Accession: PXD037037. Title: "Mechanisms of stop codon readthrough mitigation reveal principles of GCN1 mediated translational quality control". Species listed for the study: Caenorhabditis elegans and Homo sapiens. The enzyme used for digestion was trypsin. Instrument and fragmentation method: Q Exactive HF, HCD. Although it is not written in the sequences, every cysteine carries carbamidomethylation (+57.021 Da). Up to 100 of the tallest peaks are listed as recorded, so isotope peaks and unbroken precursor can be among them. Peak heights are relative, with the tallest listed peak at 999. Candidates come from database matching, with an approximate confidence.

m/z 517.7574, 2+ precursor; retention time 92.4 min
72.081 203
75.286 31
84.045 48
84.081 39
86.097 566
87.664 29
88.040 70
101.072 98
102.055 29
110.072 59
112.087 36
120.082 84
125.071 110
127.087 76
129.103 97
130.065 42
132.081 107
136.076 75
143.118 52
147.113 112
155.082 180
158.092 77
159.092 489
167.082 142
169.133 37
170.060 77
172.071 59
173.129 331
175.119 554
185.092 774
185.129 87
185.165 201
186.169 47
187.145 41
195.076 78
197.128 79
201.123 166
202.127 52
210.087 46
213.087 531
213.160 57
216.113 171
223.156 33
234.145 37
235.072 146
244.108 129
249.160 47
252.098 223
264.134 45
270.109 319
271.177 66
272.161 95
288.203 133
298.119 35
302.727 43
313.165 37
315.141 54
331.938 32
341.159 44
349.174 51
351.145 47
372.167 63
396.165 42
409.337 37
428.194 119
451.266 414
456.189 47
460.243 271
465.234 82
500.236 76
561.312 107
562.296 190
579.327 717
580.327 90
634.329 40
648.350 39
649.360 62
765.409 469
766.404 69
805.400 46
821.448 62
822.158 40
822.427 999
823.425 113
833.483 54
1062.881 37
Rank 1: DPGWQYLR - high, 99%
Mods: none
Chemical formula: C48H67N13O13
Precursor mass error: +2.0 ppm
Explained intensity: 69%
Cleavages seen: 7 of 7
Protein match: Myosin-4 (unc-54, P02566)
Location: 6-13
Taxon: Caenorhabditis elegans
Stretches of unproven order: none
Assignments: imm. Q-NH3 = 84.045, imm. L/I = 86.097, a1 = 88.040, imm. Q = 101.072, imm. R-NH3 = 112.087, internal PG-CO = 127.087, imm. Y = 136.076, internal PG = 155.082, y1-NH3 = 158.092, imm. W = 159.092, y1 = 175.119, a2 = 185.092, b2-H2O = 195.076, b2 = 213.087, internal GW-CO = 216.113, internal GW = 244.108, b3-H2O = 252.098, b3 = 270.109, y2-NH3 = 271.177, y2 = 288.203, internal PGW = 341.159, internal GWQ = 372.167, a4 = 428.194, y3 = 451.266, b4 = 456.189, y7++ = 460.243, y4-H2O = 561.312, y4-NH3 = 562.296, y4 = 579.327, y4 iso1 = 580.327, y5 = 765.409, y6-NH3 = 805.400, y6 = 822.427, y6 iso1 = 823.425